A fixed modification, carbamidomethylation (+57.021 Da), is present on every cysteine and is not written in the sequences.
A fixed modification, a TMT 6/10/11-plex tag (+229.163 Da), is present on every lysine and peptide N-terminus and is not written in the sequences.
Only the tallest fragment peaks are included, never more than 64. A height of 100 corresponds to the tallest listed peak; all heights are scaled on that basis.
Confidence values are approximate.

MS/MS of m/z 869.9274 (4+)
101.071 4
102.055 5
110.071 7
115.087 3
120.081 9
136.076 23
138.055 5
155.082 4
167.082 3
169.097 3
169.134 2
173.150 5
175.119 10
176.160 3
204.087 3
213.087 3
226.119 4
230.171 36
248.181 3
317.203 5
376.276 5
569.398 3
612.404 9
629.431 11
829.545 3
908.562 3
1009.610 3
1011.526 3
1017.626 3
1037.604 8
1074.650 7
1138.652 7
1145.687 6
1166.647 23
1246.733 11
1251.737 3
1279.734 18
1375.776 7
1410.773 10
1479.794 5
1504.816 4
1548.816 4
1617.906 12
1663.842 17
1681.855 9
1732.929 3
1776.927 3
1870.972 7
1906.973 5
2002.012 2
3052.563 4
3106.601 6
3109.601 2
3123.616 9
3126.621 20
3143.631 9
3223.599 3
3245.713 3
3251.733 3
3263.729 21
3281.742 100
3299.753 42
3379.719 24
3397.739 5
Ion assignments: y1 +R 175.119, y3 +PK 629.431, y5 +SI 829.545, y7 +ST 1017.626, y8 +G 1074.650, y9 +A 1145.687, y10 +T 1246.733, y11 +E 1375.776, y12 +E 1504.816, y13 +L 1617.906, y14 +D 1732.929, b1 +S 317.203, b4 +FSK 908.562, b5 +E 1037.604, b6 +E 1166.647, b7 +L 1279.734, b8 +M 1410.773, y3-NH3 612.404, b9-H3PO4 1479.794, a5 1009.610, a6 1138.652, a7 1251.737, immonium E 102.055, immonium F 120.081, whole tag 230.171
First choice: SFSKEELMS(ph)S(ph)DLEETAGSTSIPKR - 0.99
Modified residues: phosphorylation on S9 and phosphorylation on S10; Molecular formula: C134[13C]12H243N32[15N]3O55P2S; Theoretical neutral mass: 3475.6803 Da; Precursor error: +0.0 ppm; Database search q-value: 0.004; Protein: Nucleolar protein 56 (NOP56, O00567); Position in protein: 511-534; Organism: Homo sapiens; Observed mass: 3475.680 Da; Residues whose order the peaks leave open: F2-K4, S18-T19, S20-I21, P22-K23

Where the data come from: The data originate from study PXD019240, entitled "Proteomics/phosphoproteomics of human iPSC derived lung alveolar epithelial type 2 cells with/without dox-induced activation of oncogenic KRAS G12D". organism=Homo sapiens. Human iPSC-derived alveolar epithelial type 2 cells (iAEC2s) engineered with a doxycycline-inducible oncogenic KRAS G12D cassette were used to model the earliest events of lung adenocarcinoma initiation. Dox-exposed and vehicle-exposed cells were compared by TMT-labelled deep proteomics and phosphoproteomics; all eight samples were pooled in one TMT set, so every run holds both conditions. Sample details: strain: iPSC line with NKX2-1 GFP and SFTPC tdTomato reporters; material: iPSC-derived alveolar epithelial type 2 cells; genotype: doxycycline-inducible KRAS G12D in AAVS1; extract: phosphopeptide enrichment; tmt mix: doxycycline vs vehicle. The proteins had been digested by trypsin. Mass spectrometer used: Q Exactive HF-X. Processing: isotope clusters collapsed and converted to charge 1; other peaks left as measured.